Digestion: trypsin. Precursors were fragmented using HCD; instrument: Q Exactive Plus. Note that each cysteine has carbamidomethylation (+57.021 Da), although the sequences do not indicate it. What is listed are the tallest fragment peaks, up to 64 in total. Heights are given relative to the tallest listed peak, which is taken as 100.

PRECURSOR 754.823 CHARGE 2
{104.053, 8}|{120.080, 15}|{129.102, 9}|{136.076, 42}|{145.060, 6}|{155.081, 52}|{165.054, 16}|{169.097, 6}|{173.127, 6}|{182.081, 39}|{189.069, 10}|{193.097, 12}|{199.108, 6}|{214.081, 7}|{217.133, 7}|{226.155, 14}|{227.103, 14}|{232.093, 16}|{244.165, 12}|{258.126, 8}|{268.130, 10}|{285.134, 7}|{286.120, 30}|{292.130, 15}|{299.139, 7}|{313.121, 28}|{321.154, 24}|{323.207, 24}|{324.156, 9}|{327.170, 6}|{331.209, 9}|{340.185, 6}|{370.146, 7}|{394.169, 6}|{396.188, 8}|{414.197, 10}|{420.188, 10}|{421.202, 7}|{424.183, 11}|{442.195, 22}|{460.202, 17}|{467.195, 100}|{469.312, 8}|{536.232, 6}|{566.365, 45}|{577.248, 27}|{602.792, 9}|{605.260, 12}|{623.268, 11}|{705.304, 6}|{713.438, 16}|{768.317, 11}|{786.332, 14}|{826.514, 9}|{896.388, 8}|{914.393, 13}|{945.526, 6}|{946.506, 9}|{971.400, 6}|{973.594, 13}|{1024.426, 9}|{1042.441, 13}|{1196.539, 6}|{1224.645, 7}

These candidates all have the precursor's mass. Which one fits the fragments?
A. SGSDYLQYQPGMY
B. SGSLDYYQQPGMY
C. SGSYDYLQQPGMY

SGSLDYYQQPGMY, candidate B.

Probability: 99%
Matched peaks: 467.195 y4, 155.081 int(PG), 136.076 imm(Y), 182.081 y1, 286.120 int(PGM), 313.121 y2, 442.195 b5-H2O, 460.202 b5, 232.093 b3, 292.130 int(YQ), 786.332 b7, 914.393 b8, 1042.441 b9, 605.260 b6-H2O, 768.317 b7-H2O, 623.268 b6, 420.188 int(YQQ), 189.069 int(GM), 1024.426 b9-H2O, 104.053 imm(M), 896.388 b8-H2O, 214.081 b3-H2O, 370.146 y3, 1196.539 b11, 327.170 b4-H2O, 145.060 b2